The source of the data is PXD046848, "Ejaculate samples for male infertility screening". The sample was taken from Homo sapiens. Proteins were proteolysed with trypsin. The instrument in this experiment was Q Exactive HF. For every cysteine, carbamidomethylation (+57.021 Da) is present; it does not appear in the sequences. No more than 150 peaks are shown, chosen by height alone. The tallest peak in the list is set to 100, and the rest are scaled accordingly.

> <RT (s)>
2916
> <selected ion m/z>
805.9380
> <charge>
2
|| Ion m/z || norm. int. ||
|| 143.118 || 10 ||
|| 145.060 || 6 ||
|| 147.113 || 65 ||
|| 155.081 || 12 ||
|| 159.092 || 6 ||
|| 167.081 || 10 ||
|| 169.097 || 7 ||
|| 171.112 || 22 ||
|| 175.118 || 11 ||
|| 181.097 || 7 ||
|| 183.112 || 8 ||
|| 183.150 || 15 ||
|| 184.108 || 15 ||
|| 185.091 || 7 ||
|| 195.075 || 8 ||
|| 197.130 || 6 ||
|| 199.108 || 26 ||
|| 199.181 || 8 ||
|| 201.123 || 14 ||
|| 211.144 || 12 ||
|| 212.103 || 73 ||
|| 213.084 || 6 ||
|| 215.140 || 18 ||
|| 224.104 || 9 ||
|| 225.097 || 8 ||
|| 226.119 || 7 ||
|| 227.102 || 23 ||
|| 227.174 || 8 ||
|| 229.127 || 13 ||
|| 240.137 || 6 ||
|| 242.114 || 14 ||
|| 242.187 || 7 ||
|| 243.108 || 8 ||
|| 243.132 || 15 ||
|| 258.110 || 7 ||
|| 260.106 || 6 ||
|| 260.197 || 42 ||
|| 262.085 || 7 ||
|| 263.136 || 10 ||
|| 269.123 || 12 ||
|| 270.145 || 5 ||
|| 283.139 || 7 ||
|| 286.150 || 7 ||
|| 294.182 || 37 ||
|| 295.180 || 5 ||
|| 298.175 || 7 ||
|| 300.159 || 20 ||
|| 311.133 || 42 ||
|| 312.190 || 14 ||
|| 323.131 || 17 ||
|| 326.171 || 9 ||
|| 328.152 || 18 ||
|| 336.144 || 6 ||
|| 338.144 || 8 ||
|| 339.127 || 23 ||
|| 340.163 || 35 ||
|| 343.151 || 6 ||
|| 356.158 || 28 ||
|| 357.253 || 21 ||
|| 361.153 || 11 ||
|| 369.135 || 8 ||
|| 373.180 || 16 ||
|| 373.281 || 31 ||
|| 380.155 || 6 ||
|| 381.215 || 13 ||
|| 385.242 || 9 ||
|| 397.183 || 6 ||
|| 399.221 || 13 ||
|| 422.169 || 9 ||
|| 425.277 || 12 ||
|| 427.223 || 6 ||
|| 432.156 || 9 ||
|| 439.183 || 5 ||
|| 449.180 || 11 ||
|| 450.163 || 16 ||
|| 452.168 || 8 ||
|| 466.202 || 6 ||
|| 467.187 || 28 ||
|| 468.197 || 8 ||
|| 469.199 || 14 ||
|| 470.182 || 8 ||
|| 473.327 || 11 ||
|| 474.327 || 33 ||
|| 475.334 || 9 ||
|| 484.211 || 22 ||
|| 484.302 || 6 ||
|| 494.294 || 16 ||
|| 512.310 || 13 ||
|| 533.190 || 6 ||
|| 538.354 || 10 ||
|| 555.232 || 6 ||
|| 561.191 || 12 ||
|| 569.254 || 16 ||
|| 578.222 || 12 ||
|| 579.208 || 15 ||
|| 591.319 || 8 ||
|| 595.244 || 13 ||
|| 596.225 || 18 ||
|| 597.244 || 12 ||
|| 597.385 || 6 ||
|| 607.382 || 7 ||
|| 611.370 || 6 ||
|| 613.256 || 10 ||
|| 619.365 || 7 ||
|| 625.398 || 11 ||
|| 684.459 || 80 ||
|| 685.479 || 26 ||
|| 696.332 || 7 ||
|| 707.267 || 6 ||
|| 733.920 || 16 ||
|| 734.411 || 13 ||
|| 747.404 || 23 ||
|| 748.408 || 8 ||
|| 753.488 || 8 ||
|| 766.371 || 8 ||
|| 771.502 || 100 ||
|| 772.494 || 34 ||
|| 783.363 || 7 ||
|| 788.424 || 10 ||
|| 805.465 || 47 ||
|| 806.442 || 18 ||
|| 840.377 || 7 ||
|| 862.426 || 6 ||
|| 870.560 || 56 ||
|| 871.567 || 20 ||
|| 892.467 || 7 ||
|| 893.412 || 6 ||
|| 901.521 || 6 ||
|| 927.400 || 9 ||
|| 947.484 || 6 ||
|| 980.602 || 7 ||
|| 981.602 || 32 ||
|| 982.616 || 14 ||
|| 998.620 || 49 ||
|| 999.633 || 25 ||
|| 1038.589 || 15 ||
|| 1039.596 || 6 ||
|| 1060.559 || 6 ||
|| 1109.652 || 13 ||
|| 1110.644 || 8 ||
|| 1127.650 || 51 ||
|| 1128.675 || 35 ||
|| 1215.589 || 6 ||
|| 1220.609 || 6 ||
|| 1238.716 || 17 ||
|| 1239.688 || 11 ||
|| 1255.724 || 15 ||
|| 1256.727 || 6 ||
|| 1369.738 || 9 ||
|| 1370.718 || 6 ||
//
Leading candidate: SGPNQEQVSPLTLLK 0.99
Modified residues: none
Theoretical neutral mass: 1609.8675 Da
Precursor error: -3.8 ppm
Intensity explained: 53%
Cleavages seen: 12 of 14
Organism: Homo sapiens
Neutral mass: 1609.861 Da
Termini: one end was not made by the enzyme
Matched peaks: b2 145.060 | y1 147.113 | internal-GP 155.081 | internal-SP-H2O 167.081 | internal-PL-CO 183.150 | internal-PN-CO 184.108 | internal-SP 185.091 | internal-LT-H2O 197.130 | internal-LL-CO 199.181 | internal-PL 211.144 | internal-PN 212.103 | internal-LT 215.140 | b3-H2O 224.104 | internal-LL 227.174 | b3 242.114 | y2-H2O 242.187 | internal-NQ 243.108 | internal-QE 258.110 | y2 260.197 | internal-GPN 269.123 | internal-PLT-H2O 294.182 | internal-SPL 298.175 | internal-PLT 312.190 | b4-H2O 338.144 | b4-NH3 339.127 | internal-PNQ 340.163 | b4 356.158 | y3 373.281 | internal-GPNQ 397.183 | internal-SPLT 399.221 | internal-PLTL 425.277 | b5-H2O 466.202 | b5-NH3 467.187 | y4 474.327 | y4 isotope 475.334 | b5 484.211 | b6-H2O 595.244 | b6-NH3 596.225 | b6 613.256 | y11-H2O++ 619.365 | y6 684.459 | internal-PNQEQV 696.332 | y13++ 733.920 | y7-H2O 753.488 | y7 771.502 | b8 840.377 | y8 870.560 | y8 isotope 871.567 | b9 927.400 | y9-H2O 980.602 | y9-NH3 981.602 | y9 998.620 | y10-H2O 1109.652 | y10 1127.650 | b12-H2O 1220.609 | y11-NH3 1238.716 | y11 1255.724 | y11 isotope 1256.727